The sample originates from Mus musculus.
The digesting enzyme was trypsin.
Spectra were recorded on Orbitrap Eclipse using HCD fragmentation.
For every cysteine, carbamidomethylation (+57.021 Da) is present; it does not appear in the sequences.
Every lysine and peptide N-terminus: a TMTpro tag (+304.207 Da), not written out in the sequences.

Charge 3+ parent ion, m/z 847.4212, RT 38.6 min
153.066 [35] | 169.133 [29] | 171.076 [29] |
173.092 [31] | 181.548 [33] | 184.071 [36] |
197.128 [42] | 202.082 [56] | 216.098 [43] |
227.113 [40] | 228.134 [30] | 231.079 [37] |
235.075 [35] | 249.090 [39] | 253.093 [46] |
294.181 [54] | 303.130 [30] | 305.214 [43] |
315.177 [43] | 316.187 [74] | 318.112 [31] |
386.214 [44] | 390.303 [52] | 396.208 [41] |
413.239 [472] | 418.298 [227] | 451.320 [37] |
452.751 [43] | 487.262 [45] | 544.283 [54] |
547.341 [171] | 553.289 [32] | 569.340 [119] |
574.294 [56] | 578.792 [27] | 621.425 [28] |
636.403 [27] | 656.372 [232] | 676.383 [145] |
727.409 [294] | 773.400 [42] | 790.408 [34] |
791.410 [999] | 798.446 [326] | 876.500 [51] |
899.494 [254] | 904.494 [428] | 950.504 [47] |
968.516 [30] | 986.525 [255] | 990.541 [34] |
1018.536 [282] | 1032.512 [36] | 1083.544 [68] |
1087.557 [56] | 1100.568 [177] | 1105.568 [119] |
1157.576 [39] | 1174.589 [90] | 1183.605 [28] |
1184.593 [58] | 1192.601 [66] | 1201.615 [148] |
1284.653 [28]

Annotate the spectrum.
- b4, 791.410
- y4, 413.239
- b5, 904.494
- y8, 798.446
- y7, 727.409
- b6, 1018.536
- y10, 986.525
- y9, 899.494
- y6, 656.372
- b1, 418.298
- y11, 1100.568
- b2, 547.341
- y12, 1201.615
- b3, 676.383
- y5, 569.340
- b7, 1105.568
- b8-H2O, 1174.589
- y3, 316.187
- y11-NH3, 1083.544
- b8, 1192.601
- y12-NH3, 1184.593
- b7-H2O, 1087.557
- int. NS, 202.082
- int. PPV, 294.181
- a1, 390.303
- a5, 876.500
- int. AASR, 386.214
- int. ASR, 315.177
- intact tag, 305.214
- int. TN, 216.098
- int. PV, 197.128
- b4-H2O, 773.400
- int. M(+15.99)T, 249.090
- int. M(+15.99)T-H2O, 231.079
- int. NS-H2O, 184.071
- int. SM(+15.99), 235.075
- a6, 990.541
- int. TA, 173.092
- int. IN, 228.134
- y10-H2O, 968.516
- int. TNS, 303.130
- int. PV-CO, 169.133
- y12-H2O, 1183.605
- y13-CH4SO, 1284.653

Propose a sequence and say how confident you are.
LEEDINSSM(+15.99)TNSTAASRPPVT
Posterior probability: 99%

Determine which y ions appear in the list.
y3, y4, y5, y6, y7, y8, y9, y10, y11 and y12.

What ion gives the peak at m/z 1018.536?
Ion: b6. m/z: 1018.536. Corresponds to the first 6 residues (LEEDIN), charge 1+.

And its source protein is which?
Poly(rC)-binding protein 1 (Pcbp1, P60335), residues 79 to 99.